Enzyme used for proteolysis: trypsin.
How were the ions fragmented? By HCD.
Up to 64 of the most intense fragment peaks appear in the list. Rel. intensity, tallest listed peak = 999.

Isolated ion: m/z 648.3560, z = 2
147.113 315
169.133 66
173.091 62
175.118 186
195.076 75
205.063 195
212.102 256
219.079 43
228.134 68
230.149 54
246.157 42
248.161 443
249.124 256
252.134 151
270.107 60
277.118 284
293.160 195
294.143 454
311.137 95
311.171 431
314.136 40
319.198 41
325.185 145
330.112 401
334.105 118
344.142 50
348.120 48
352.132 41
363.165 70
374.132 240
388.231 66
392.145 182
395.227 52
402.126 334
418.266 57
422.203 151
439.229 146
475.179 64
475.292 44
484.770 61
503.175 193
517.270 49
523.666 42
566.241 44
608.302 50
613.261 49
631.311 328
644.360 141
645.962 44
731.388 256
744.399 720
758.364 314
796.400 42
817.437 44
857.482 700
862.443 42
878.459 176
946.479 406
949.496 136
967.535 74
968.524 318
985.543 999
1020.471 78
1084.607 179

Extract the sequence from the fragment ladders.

Converting the precursor at m/z 648.3560 (2+) to neutral mass gives 1294.697 Da.

y ions read from the C-terminal end; the starting point is water plus a proton (19.018):
y1 175.118: +156.100 = R
y2 246.157: +71.039 = A
y4 388.231: +142.074 = possibly A + A
y5 517.270: +129.039 = E
y6 631.311: +114.041 = N
y7 744.399: +113.088 = L/I
y8 857.482: +113.083 = L/I
y9 985.543: +128.061 = Q
y10 1084.607: +99.064 = V
Last y ion to whole peptide (MH+): 211.10 = a gap (could be N + P, in either order)

b series read N-terminus first; origin at a proton (1.007):
b2 212.102: +211.095 = a gap (could be N + P, in either order)
b3 311.171: +99.069 = V
b4 439.229: +128.058 = Q

From these steps alone: [211.095]VQLLNE[142.074]AR. Leu and Ile weigh the same, so both are written L.

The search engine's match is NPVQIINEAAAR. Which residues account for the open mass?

NP accounts for the 211.095 gap (calc. 211.096).
AA accounts for the 142.074 gap (calc. 142.074).
Its calculated mass is 1294.699 Da, and the precursor gives 1294.697.

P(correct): 0.99
Ion assignments:
- 175.118: y(1)
- 246.157: y(2)
- 388.231: y(4)
- 517.270: y(5)
- 631.311: y(6)
- 744.399: y(7)
- 857.482: y(8)
- 985.543: y(9)
- 1084.607: y(10)
- 212.102: b(2)
- 311.171: b(3)
- 439.229: b(4)
- 967.535: y(9)-H2O
- 968.524: y(9)-NH3
- 195.076: b(2)-NH3
- 293.160: b(3)-H2O
- 294.143: b(3)-NH3
- 422.203: b(4)-NH3
- 228.134: int VQ
- 325.185: int PVQ